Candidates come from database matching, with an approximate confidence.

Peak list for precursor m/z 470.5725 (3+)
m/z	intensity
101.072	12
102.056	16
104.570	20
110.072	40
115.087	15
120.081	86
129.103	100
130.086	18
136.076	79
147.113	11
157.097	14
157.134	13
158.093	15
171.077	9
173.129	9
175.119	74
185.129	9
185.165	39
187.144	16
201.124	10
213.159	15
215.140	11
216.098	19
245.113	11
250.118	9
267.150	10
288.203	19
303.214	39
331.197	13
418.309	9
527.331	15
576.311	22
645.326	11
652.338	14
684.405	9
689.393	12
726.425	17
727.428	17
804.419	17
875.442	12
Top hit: GVTNYADLSADKR (prob. 0.99)
Explained intensity: 45%
Cleavages seen: 6 of 12
Protein: Phosphate transporter (pitA, A0A0H3LKR1)
Residues: 316-328
Ions assigned:
129.103,a2
136.076,immonium Y
157.097,b2
158.093,y1-NH3
173.129,VT-CO internal
175.119,y1
201.124,VT internal
216.098,TN internal
303.214,y2
576.311,y5
689.393,y6
804.419,y7

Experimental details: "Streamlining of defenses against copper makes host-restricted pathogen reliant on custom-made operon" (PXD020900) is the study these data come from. The biological source of the sample is Bordetella bronchiseptica. Sample conditions: material: cells; medium: Stainer-Scholte medium. Peptides were generated by digestion with trypsin. Data acquired on Q Exactive.